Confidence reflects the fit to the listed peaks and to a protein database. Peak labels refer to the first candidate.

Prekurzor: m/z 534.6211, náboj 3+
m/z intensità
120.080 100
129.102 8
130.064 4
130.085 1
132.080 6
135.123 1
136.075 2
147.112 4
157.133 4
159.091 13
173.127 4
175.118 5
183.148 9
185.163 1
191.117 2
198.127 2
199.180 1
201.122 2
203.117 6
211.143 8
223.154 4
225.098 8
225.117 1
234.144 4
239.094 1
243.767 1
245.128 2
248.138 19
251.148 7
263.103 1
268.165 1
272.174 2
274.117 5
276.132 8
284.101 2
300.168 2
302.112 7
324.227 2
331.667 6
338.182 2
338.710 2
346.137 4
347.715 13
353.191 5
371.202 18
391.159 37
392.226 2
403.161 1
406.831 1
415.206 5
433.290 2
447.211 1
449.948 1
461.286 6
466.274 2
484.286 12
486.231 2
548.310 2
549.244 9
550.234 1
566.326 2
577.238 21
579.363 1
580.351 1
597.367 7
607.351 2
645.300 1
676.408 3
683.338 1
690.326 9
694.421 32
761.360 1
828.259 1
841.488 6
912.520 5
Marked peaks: 120.080: imm(F), 391.159: b(3), 694.421: y(6), 577.238: b(4), 248.138: a(2), 371.202: y(3), 347.715: y(6)²⁺, 159.091: imm(W), 484.286: y(4), 183.148: PL-CO internal, 690.326: b(5), 549.244: a(4), 211.143: PL internal, 225.098: HS internal, 129.102: y(1)-H2O, 276.132: b(2), 597.367: y(5), 302.112: DW internal, 251.148: LH internal, 461.286: PLLH internal, 841.488: y(7), 353.191: y(3)-H2O, 274.117: DW-CO internal, 912.520: y(8), 223.154: LH-CO internal, 234.144: y(2), 147.112: y(1), 676.408: y(6)-H2O, 272.174: WL-CO internal, 486.231: DWLA internal, 324.227: PLL internal, 466.274: y(4)-H2O, 338.710: y(6)-H2O²⁺, 338.182: LHS internal, 300.168: WL internal, 245.128: FP internal, 130.085: y(1)-NH3, 761.360: b(6), 579.363: y(5)-H2O, 263.103: FD internal
ID: (+57.02)-AFDWLAFPLLHSK
Est. probability: 0.75

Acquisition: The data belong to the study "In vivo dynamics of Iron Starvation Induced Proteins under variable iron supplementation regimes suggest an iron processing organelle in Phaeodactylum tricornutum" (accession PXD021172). The sample was taken from Phaeodactylum tricornutum. The sample: material: cells. Proteolytic enzyme: trypsin. Measured on Q Exactive Plus.